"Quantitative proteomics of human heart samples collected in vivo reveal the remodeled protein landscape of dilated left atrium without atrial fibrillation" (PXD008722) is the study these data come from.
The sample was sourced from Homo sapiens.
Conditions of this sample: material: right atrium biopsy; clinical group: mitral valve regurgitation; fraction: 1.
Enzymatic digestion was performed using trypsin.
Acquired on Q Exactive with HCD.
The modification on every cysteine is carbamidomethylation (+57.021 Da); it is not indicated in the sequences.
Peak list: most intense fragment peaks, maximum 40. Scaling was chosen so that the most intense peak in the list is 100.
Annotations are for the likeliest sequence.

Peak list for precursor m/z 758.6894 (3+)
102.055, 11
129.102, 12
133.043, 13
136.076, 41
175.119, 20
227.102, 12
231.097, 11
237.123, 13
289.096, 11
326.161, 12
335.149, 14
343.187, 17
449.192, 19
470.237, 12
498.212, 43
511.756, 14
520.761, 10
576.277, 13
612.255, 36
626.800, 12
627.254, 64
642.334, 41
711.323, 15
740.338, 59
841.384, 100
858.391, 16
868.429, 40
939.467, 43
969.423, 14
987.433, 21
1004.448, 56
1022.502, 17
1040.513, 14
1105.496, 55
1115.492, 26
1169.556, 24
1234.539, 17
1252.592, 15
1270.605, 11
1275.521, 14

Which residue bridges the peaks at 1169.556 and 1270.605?
The gap amounts to 101.049; the matching residue is threonine (T) at residue mass 101.048.

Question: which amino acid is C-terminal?
Arginine, i.e. R.

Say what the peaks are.
175.119: y1 +R; 335.149: y2 +C; 498.212: y3 +Y; 627.254: y4 +E; 740.338: y5 +L; 841.384: y6 +T; 1004.448: y7 +Y; 1105.496: y8 +T; 1234.539: y9 +E; 343.187: b2 +WR; 642.334: b5 +PTT; 868.429: b7 +PE; 939.467: b8 +A; 470.237: b8^2; 1040.513: b9 +T; 520.761: b9^2; 1169.556: b10 +E; 1270.605: b11 +T; 326.161: b2-NH3; 1022.502: b9-H2O; 511.756: b9-H2O^2; 576.277: b10-H2O^2; 1252.592: b11-H2O; 626.800: b11-H2O^2; 227.102: int PE; 231.097: int TE; 102.055: imm. E; 133.043: imm. C(cam); 136.076: imm. Y

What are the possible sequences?
WRPTTPEATETYTLEYCR, probability 99%

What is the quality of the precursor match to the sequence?
Calculation gives m/z 758.6880, hence an error of +1.8 ppm.

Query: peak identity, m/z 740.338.
m/z: 740.338 | Ion: y5 | Description: the last 5 residues (LEYCR), charge 1+

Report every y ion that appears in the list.
y1, y2, y3, y4, y5, y6, y7, y8 and y9.